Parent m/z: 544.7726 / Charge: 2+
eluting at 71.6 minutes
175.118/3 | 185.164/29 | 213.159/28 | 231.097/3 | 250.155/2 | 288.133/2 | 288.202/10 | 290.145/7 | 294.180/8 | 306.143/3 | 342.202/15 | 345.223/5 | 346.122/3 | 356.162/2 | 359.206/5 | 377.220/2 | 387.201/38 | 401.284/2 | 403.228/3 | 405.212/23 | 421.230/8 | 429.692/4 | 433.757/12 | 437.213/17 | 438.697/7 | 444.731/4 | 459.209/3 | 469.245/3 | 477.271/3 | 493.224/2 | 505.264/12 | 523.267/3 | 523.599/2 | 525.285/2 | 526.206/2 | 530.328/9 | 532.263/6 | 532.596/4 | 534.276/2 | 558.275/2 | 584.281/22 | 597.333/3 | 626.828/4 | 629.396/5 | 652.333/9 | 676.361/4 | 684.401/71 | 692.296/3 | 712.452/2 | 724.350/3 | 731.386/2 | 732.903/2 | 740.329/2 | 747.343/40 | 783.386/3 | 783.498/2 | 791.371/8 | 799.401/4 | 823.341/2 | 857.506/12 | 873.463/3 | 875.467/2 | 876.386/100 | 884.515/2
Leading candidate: LVEYFFDR
Reliability: confident
Mods: none
Formula: C53H73N11O14
Monoisotopic mass: 1087.5338 Da
Intensity explained: 49%
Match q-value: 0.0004
Identified fragments:
  175.118 y1
  185.164 a2
  213.159 b2
  290.145 y2
  342.202 b3
  429.692 y6-H2O 2+
  437.213 y3
  438.697 y6 2+
  477.271 a4
  505.264 b4
  584.281 y4
  652.333 b5
  747.343 y5
  799.401 b6
  876.386 y6

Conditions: Digestion enzyme: trypsin. Fragment spectra were generated by CID and measured on LTQ Orbitrap Velos.